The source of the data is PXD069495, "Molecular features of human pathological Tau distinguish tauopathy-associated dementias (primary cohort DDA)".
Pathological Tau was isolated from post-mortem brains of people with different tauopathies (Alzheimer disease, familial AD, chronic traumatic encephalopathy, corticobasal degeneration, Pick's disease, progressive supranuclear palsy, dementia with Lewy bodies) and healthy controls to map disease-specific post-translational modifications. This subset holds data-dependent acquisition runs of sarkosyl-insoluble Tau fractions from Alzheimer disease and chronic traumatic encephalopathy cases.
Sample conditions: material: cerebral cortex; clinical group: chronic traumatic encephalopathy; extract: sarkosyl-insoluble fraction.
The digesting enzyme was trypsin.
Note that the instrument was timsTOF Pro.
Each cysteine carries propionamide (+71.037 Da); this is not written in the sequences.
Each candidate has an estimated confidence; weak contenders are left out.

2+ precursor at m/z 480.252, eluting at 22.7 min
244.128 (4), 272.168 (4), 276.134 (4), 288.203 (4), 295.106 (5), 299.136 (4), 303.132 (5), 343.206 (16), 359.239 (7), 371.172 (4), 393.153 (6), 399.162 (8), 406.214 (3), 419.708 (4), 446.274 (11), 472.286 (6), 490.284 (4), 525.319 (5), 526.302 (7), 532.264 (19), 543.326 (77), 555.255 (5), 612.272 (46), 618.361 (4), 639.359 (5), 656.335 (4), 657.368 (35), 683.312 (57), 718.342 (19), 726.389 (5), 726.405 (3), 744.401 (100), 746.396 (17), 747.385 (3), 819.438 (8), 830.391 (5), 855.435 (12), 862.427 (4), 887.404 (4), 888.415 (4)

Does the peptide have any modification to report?
No.

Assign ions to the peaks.
288.203 [y2 +LR], 359.239 [y3 +A], 446.274 [y4 +S], 543.326 [y5 +P], 272.168 [y5^2+], 657.368 [y6 +N], 744.401 [y7 +S], 303.132 [b3 +SQS], 525.319 [y5-H2O], 526.302 [y5-NH3], 639.359 [y6-H2O], 726.389 [y7-H2O], 855.435 [y8-NH3], 399.162 [b4-H2O], 299.136 [internal SNP]

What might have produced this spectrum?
{"SQSNPSALR": 0.99}

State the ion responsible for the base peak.
m/z 744.401 is due to y7, that is, the last 7 residues (SNPSALR), charge 1+.

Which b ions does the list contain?
b3.

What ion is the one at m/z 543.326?
m/z 543.326 is due to y5, that is, the last 5 residues (PSALR), charge 1+.